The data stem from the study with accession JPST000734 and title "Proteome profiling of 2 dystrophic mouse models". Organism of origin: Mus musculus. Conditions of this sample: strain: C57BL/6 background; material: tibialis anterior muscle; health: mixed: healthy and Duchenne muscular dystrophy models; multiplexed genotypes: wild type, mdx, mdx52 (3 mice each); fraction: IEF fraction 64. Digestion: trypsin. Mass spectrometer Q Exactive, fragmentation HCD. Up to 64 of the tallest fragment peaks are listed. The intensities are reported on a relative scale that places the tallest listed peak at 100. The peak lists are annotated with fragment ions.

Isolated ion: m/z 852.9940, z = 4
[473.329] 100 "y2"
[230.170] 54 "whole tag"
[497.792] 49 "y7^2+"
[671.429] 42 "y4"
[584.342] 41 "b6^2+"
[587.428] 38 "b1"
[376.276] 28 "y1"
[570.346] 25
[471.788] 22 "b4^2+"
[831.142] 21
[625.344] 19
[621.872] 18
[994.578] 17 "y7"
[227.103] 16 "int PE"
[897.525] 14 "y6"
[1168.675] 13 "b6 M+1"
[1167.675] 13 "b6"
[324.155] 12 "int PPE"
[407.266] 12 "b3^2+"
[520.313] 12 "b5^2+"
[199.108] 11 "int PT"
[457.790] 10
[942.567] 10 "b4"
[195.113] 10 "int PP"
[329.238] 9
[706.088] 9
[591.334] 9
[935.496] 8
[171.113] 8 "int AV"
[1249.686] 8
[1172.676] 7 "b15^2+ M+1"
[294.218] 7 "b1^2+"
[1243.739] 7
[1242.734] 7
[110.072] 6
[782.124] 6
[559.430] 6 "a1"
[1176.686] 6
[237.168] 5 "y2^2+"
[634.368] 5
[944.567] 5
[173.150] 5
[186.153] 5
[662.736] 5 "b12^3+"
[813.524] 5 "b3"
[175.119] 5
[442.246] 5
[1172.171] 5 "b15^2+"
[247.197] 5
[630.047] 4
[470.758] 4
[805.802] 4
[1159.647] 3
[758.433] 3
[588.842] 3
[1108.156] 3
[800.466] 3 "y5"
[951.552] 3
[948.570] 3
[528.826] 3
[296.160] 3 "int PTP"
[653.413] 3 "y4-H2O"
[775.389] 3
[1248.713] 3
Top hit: [TMT6plex]-K[TMT6plex]PEEPQPPPK[TMT6plex]AVEVEAPPEPTPK[TMT6plex] selected as M+1
Posterior probability: 0.55
Observed mass: 3407.947 Da (M+1 peak)